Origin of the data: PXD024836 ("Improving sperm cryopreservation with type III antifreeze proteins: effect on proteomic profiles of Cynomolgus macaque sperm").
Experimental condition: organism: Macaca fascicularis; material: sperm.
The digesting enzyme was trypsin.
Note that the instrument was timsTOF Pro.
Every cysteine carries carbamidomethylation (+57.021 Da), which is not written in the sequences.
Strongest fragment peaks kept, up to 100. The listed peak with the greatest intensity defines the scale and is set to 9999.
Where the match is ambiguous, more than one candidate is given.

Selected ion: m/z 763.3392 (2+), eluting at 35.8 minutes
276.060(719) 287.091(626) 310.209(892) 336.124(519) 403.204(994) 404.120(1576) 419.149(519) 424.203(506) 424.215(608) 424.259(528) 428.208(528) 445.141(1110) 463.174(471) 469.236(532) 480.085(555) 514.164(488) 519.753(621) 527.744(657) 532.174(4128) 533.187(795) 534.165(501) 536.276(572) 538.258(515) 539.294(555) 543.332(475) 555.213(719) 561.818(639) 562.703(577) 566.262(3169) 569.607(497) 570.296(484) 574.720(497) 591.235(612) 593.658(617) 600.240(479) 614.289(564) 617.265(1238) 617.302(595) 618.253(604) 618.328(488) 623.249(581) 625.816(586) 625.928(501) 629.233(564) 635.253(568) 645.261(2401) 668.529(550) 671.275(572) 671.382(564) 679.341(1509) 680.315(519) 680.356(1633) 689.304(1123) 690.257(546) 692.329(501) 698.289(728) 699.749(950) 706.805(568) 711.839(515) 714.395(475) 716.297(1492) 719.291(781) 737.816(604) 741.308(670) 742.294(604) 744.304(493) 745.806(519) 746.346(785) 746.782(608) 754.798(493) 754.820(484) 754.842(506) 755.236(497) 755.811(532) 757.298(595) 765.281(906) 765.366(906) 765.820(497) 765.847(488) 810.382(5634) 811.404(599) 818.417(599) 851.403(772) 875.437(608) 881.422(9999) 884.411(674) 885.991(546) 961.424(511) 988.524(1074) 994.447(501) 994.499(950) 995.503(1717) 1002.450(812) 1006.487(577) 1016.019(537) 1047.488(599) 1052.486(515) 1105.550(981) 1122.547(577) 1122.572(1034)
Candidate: DCQQLAMLYNNR (confident, 99%)
Calculated monoisotopic mass: 1524.6813 Da | Matched intensity: 43% | Backbone bonds with an ion: 8 of 11 | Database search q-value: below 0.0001 | Measured neutral mass: 1524.664 Da | Residues whose order the peaks leave open: D1-C2, N10-R12
Ions assigned: 403.20 [y3], 566.26 [y4], 679.34 [y5], 810.38 [y6], 881.42 [y7], 994.50 [y8], 1122.57 [y9], 625.82 [y10++], 276.06 [b2], 404.12 [b3], 532.17 [b4], 645.26 [b5], 716.30 [b6], 1105.55 [y9-NH3], 617.30 [y10-NH3++], 514.16 [b4-H2O], 698.29 [b6-H2O], 617.27 [a5], 754.84 [p-NH3++]